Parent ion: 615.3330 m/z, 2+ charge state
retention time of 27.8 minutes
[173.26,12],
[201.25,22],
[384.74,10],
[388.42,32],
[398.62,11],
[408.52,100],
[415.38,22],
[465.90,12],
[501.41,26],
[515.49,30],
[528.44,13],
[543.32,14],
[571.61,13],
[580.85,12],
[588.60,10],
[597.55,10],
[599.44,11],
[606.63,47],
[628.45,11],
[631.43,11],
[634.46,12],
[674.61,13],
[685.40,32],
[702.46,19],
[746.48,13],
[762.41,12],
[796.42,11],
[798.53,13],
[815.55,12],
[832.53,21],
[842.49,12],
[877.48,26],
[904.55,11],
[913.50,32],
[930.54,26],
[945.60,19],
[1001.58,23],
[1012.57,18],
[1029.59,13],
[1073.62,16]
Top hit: SLVDIAAGDRGR
Probability correct: 99%
Elemental formula: C50H88N18O18
Calculated monoisotopic mass: 1228.6524 Da
Matched intensity: 58%
Cleavages seen: 6 of 11
Peak annotations: y3 at 388.42; y6 at 631.43; y7 at 702.46; y8 at 815.55; y8^2 at 408.52; y9 at 930.54; y9^2 at 465.90; y10 at 1029.59; y10^2 at 515.49; b2 at 201.25; b4 at 415.38; b5 at 528.44; b6 at 599.44; b9 at 842.49; y5-NH3 at 543.32; y7-NH3 at 685.40; y8-NH3 at 798.53; a2 at 173.26; precursor-H2O^2 at 606.63

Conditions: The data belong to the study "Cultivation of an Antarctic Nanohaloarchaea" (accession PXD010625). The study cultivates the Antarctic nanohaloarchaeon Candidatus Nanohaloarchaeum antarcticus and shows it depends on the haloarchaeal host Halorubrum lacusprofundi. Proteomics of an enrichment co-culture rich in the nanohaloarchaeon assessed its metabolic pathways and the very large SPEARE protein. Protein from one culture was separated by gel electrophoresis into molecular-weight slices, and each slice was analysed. Peptides were generated by digestion with trypsin. Spectrometer: Orbitrap Fusion Lumos. Fragment masses are of low resolution, good to about 0.5 m/z.